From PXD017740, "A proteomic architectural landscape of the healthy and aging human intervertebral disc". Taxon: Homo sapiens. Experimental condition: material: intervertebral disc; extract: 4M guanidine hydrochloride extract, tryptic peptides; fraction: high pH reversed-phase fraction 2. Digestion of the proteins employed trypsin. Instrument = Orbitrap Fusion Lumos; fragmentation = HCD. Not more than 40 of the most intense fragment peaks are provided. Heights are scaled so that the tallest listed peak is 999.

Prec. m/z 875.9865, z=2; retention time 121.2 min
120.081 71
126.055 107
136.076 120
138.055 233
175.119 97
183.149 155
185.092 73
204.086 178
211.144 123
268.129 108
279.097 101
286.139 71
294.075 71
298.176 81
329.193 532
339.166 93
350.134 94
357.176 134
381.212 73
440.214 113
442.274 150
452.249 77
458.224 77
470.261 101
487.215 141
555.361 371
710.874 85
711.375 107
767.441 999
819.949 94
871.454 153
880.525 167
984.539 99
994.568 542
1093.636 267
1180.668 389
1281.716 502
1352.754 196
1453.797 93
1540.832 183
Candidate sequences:
#1 LPSTATSVNIPDLLPGR (99%)
PTMs: none | Formula: C77H131N21O25 | Calculated mass: 1749.9625 Da | Error: -2.3 ppm | Intensity explained: 80% | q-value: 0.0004 | Precursor neutral mass: 1749.958 Da | Specificity: one end was not made by the enzyme | Residues the ladder does not order: L1-P2, P11-D12, P15-G16
Fragment assignments:
* 767.441 = y7
* 994.568 = y9
* 329.193 = y3
* 1281.716 = y12
* 1180.668 = y11
* 555.361 = y5
* 1093.636 = y10
* 1352.754 = y13
* 1540.832 = y15
* 880.525 = y8
* 183.149 = a2
* 871.454 = b9
* 442.274 = y4
* 357.176 = int PSTA
* 211.144 = b2
* 440.214 = int NIPD
* 268.129 = int PST-H2O
* 470.261 = b5
* 984.539 = b10
* 175.119 = y1
* 1453.797 = y14
* 298.176 = b3
* 452.249 = b5-H2O
* 458.224 = int PSTAT
* 381.212 = b4-H2O
* 185.092 = int PS
* 286.139 = int PST